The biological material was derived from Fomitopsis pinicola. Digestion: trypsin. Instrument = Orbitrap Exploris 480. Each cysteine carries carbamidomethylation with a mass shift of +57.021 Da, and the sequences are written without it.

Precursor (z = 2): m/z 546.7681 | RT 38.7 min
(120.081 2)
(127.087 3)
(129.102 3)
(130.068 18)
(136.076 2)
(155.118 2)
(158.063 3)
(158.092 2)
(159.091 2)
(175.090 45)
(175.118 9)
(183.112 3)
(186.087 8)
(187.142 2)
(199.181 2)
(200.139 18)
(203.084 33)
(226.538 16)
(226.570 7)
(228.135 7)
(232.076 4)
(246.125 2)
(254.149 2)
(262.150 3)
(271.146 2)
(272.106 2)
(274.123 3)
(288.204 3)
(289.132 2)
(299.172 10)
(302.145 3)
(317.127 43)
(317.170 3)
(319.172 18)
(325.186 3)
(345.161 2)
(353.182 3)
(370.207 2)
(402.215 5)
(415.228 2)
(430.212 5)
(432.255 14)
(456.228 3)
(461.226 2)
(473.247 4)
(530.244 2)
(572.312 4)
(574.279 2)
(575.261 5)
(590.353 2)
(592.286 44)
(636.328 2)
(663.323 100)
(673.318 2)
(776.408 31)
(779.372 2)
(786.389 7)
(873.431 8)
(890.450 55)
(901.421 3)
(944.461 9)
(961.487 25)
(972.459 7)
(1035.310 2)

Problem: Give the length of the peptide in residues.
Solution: It contains 10 residues.

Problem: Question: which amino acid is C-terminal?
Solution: That is arginine (R).

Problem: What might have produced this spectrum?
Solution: MANLACIGSR 99%

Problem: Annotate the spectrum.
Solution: 158.092 (y1-NH3), 175.090 (a2), 175.118 (y1), 186.087 (int. AN), 200.139 (int. NL-CO), 203.084 (b2), 228.135 (int. NL), 232.076 (int. AC), 246.125 (int. CI-CO), 262.150 (y2), 274.123 (int. CI), 289.132 (a3), 299.172 (int. ANL), 302.145 (y3-NH3), 317.127 (b3), 319.172 (y3), 345.161 (int. LAC), 370.207 (int. ANLA), 402.215 (a4), 415.228 (y4-NH3), 430.212 (b4), 432.255 (y4), 574.279 (y5-H2O), 575.261 (y5-NH3), 592.286 (y5), 663.323 (y6), 776.408 (y7), 873.431 (y8-NH3), 890.450 (y8), 944.461 (y9-NH3), 961.487 (y9)

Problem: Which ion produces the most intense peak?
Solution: The peak at m/z 663.323 is y6: the last 6 residues (ACIGSR), charge 1+.

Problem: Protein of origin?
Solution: Alpha-1,4 glucan phosphorylase (DAEQUDRAFT_717076, A0A165M194, Daedalea quercina), residues 468 to 477; it is shared, with other genes numbering 1.

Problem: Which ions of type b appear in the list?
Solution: b2, b3 and b4.